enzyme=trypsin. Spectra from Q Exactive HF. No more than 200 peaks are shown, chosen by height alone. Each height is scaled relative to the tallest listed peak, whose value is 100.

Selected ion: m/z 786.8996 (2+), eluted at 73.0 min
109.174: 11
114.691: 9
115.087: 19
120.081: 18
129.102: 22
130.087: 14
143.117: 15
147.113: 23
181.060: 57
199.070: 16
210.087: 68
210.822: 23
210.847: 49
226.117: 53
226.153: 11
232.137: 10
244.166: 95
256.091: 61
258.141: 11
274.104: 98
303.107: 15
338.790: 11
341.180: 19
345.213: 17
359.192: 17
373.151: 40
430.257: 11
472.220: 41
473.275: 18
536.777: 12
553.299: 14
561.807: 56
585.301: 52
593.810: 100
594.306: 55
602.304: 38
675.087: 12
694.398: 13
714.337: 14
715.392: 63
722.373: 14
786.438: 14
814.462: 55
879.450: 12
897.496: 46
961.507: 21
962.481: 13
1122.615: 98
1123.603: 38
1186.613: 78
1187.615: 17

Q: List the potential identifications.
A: ESGLPQM(+15.99)VIEQTPK [firm]

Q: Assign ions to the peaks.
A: 129.102 y1-H2O; 130.087 y1-NH3; 147.113 y1; 199.070 b2-H2O; 226.117 internal PQ; 226.153 y2-H2O; 244.166 y2; 256.091 b3-H2O; 274.104 b3; 345.213 y3; 373.151 internal PQM(+15.99); 472.220 internal PQM(+15.99)V; 473.275 y4; 536.777 y9-NH3 2+; 561.807 y10-CH4SO 2+; 585.301 y10-NH3 2+; 593.810 y10 2+; 594.306 y10 2+ iso1; 602.304 y5; 715.392 y6; 722.373 y13 2+; 814.462 y7; 961.507 y8; 1122.615 y10-CH4SO; 1186.613 y10; 1187.615 y10 iso1

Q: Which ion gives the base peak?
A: Assignment for m/z 593.810: y10 2+, i.e. the last 10 residues (PQMVIEQTPK), charge 2+.

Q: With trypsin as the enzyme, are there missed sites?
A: None.

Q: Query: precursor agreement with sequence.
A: The deviation from the calculated m/z of 786.9005 is -1.2 ppm.

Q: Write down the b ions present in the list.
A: b3.